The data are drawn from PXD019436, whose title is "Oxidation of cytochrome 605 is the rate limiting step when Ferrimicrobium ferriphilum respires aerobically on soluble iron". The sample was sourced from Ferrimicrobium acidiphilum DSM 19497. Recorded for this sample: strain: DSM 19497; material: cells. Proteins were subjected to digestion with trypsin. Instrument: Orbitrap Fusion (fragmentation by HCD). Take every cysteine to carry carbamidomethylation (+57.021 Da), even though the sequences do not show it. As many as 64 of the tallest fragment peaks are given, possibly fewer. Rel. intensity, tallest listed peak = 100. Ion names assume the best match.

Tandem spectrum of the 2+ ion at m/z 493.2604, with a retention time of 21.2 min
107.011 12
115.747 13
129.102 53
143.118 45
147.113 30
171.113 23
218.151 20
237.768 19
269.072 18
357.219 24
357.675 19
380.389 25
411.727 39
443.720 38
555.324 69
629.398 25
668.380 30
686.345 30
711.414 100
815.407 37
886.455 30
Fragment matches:
mz,ion
147.113,y1 +K
218.151,y2 +A
668.380,y6
815.407,y7 +M(ox)
886.455,y8 +A
443.720,y8²⁺
171.113,b2 +VA
129.102,y1-H2O
411.727,y8-CH4SO²⁺
143.118,a2
Sequence: VAM(ox)EAHLAK
Confidence: very likely
Other possibilities: VAMEAH(ox)LAK (long shot)
Mods: oxidation on M3 | Formula: C42H72N12O13S | Calculated monoisotopic mass: 984.5063 Da | Intensity explained: 49% | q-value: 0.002 | Source protein: Foldase protein PrsA (prsA, A0A0D8FUV8) | Residues: 141-149 | Taxon: Ferrimicrobium acidiphilum | Neutral mass: 984.506 Da | Peptide ends: one end was not made by the enzyme